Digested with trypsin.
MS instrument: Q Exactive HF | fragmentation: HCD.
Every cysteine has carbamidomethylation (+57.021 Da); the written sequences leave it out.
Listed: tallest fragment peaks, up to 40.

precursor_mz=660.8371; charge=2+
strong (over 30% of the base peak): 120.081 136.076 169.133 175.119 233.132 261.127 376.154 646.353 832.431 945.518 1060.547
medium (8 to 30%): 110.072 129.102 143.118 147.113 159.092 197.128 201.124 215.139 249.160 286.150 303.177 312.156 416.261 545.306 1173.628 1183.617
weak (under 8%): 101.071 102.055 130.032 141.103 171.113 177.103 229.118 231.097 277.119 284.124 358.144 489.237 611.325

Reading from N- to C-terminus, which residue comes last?
R, arginine.

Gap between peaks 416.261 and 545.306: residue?
Observed difference: 129.045. Matching residue: glutamate (E). Residue mass: 129.043.

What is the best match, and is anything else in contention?
  M[Oxidation]LDLWTELQR (almost certain, 99%)

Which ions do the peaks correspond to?
y1 (175.119); y2 (303.177); y3 (416.261); y4 (545.306); y5 (646.353); y6 (832.431); y7 (945.518); y8 (1060.547); y9 (1173.628); b2 (261.127); b3 (376.154); b4 (489.237); y2-NH3 (286.150); b2-CH4SO (197.128); b3-CH4SO (312.156); b3-H2O (358.144); a2 (233.132); LD-CO internal (201.124); LD internal (229.118); TE internal (231.097); immonium Q (101.071); immonium E (102.055); immonium W (159.092)

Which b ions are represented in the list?
b2, b3 and b4.

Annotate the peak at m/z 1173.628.
The signal at m/z 1173.628 is annotated y9: the last 9 residues (LDLWTELQR), charge 1+.

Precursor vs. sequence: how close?
The computed m/z is 660.8345; the error is therefore +4.0 ppm.

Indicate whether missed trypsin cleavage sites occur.
The peptide contains none.